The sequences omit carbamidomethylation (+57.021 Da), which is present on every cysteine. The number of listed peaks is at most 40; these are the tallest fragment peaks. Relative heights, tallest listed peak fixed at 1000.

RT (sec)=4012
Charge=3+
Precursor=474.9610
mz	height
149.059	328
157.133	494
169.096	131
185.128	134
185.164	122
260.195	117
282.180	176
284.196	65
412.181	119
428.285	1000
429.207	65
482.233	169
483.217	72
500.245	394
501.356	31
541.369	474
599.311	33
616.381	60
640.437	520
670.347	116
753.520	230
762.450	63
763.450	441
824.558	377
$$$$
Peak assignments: 260.195 is y2 +LK, 428.285 is y4 +PA, 541.369 is y5 +L, 640.437 is y6 +V, 753.520 is y7 +L, 824.558 is y8 +A, 429.207 is b5, 500.245 is b6 +A, 599.311 is b7 +V, 670.347 is b8 +A, 412.181 is b5-NH3, 482.233 is b6-H2O, 483.217 is b6-NH3, 157.133 is internal-AL-CO, 169.096 is internal-PA, 185.128 is internal-AL, 282.180 is internal-LPA, 284.196 is internal-VAL
Putative peptide: TGAAQAVALVLPALK (confident)
PTMs: none | Elemental formula: C65H115N17O18 | Bonds covered: 8 of 14 | Precursor neutral mass: 1421.861 Da

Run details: Conditions of this sample: organism: Homo sapiens; material: dental calculus (ancient). The proteins were cleaved with trypsin. Spectra from Q Exactive HF.